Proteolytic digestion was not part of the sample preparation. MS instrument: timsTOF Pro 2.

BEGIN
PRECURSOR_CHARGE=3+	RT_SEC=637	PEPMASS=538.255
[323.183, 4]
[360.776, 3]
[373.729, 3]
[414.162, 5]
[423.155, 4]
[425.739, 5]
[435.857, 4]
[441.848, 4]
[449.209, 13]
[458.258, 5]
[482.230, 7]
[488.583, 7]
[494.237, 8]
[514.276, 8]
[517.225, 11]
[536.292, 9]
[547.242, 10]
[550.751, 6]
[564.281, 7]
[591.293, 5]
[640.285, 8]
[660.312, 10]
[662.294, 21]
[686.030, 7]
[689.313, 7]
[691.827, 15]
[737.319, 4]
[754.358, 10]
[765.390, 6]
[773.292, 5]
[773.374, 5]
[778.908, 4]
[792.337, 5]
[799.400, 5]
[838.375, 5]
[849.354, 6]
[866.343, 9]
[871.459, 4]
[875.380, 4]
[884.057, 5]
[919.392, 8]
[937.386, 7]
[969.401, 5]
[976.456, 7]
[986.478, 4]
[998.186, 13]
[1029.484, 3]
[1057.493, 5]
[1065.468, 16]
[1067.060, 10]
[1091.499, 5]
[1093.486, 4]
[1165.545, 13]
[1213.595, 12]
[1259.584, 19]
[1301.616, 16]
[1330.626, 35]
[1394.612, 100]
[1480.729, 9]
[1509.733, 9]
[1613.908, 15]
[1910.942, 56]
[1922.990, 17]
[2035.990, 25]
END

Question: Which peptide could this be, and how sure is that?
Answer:
1) TEVKSVEM[Oxidation]HHEALS (0.99)

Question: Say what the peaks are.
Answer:
  458.26 b4
  662.29 b11 2+
  689.31 b12-NH3 2+
  691.83 y12 2+
  754.36 b13 2+
  773.37 b7
  969.40 y8
  1029.48 a9
  1057.49 b9
  1091.50 y10-CH4SO
  1259.58 b11-CH4SO
  1330.63 b12-CH4SO
  1394.61 b12